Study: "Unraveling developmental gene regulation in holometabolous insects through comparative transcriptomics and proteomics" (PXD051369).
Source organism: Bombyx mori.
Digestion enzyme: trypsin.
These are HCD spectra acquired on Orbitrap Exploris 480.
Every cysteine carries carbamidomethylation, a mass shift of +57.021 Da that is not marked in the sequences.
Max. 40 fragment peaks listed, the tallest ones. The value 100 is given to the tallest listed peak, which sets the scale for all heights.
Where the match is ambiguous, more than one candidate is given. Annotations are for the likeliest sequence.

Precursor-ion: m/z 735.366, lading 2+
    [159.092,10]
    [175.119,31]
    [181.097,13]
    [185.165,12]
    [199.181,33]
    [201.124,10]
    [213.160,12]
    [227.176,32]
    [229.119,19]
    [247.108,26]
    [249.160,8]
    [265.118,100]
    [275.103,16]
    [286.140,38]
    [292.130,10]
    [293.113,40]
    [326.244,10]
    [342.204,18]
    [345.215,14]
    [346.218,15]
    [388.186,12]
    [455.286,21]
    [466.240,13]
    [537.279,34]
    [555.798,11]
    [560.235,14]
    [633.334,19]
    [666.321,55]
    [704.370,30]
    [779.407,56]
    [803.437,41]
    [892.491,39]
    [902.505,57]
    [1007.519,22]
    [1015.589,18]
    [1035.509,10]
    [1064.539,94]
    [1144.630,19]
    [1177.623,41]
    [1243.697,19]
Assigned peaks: 175.119 is y1; 466.240 is y3; 537.279 is y4; 666.321 is y5; 779.407 is y6; 892.491 is y7; 1007.519 is y8; 1064.539 is y9; 1177.623 is y10; 293.113 is b2; 275.103 is b2-H2O; 388.186 is b3-H2O; 560.235 is b5-H2O; 265.118 is a2; 201.124 is internal-DL-CO; 229.119 is internal-DL; 286.140 is internal-LGD; 292.130 is internal-YQ; 342.204 is internal-DLL
Proposed peptides:
- EYLGDLLEAYQR (99%)
Elemental formula: C66H100N16O22; Calculated monoisotopic mass: 1468.7198 Da; Explained intensity: 61%; Protein: RING finger protein 17 (A0A8R2AQT8); Protein positions: 1101-1112; Species: Bombyx mori; Precursor neutral mass: 1468.717 Da; Residues whose order the peaks leave open: E1-Y2, Y10-Q11
Probably co-isolated: LIVEIVVASSQVGR, 2+, precursor 735.44. Ions: 227.176 is b2; 326.244 is b3; 455.286 is b4; 633.334 is y6; 704.370 is y7; 803.437 is y8; 902.505 is y9; 1015.589 is y10; 1144.630 is y11; 1243.697 is y12